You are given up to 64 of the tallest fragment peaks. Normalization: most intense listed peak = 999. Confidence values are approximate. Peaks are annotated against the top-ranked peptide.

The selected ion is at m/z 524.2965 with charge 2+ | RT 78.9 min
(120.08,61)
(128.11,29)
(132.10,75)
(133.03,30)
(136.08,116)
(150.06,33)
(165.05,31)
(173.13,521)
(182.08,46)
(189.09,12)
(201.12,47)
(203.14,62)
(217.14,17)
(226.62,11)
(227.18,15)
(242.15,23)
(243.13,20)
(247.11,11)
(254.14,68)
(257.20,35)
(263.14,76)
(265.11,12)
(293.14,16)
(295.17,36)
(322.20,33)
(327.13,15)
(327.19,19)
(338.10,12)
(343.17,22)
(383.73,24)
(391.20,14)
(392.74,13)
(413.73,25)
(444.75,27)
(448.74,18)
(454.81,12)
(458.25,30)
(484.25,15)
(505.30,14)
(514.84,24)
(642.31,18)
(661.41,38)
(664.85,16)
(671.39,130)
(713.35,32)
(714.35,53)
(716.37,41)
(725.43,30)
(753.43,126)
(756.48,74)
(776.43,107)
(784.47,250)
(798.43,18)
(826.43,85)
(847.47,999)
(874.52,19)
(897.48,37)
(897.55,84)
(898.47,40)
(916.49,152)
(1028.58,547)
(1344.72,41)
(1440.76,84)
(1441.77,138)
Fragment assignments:
132.10 y1+
136.08 imm(Y)
173.13 a2+
201.12 b2+
263.14 b5-H2O++
295.17 y2+
343.17 int(ADR)
505.30 y4+
661.41 y5+
725.43 a7+
753.43 b7+
776.43 y6+
847.47 y7+
916.49 b8+
Plausible peptides:
  SIADRPLYL [0.99]
PTMs: none
Chemical formula: C48H78N12O14
Precursor error: +2.3 ppm
Share of listed intensity explained: 48%
Bonds covered: 6 of 8
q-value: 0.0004
Source protein: Ras association domain-containing protein 5 (RASSF5, Q8WWW0)
Organism: Homo sapiens
Measured neutral mass: 1046.578 Da

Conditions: The sample comes from Homo sapiens. Recorded for this sample: material: primary tumor tissue (colon); clinical group: colorectal adenocarcinoma; extract: HLA class I peptides (W6/32 immunoprecipitation). Protease: none. Instrument for these spectra: Orbitrap Ascend.